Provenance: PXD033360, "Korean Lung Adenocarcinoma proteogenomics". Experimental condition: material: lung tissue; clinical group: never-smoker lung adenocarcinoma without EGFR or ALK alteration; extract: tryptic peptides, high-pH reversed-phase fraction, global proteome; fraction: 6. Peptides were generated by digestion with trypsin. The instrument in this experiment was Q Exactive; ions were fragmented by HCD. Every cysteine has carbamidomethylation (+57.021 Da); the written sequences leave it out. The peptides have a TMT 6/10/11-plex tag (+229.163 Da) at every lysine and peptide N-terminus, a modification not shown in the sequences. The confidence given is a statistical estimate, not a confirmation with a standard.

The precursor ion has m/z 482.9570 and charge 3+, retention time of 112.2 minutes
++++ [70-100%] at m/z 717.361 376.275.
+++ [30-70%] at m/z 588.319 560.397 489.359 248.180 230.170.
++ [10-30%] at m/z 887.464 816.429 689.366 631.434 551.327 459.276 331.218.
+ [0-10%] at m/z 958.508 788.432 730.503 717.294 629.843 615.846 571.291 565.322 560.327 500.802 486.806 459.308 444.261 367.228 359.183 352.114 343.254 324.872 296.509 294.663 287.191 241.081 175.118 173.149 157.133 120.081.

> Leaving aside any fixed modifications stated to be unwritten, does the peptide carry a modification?
Negative.

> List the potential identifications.
TQEEVAALK
Match probability: 99%
Not ruled out: nothing close

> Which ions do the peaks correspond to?
230.170 → intact tag
331.218 → b1
376.275 → y1
459.276 → b2
489.359 → y2
560.327 → a3
560.397 → y3
571.291 → b3-NH3
588.319 → b3
631.434 → y4
689.366 → a4
717.361 → b4
730.503 → y5
788.432 → a5
816.429 → b5
887.464 → b6
958.508 → b7

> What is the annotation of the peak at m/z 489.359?
The peak at m/z 489.359 comes from y2, that is, the last 2 residues (LK), charge 1+.

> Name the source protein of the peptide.
ELKS/Rab6-interacting/CAST family member 1 (ERC1, Q8IUD2), residues 954 to 962.

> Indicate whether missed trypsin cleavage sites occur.
Missed sites: 0.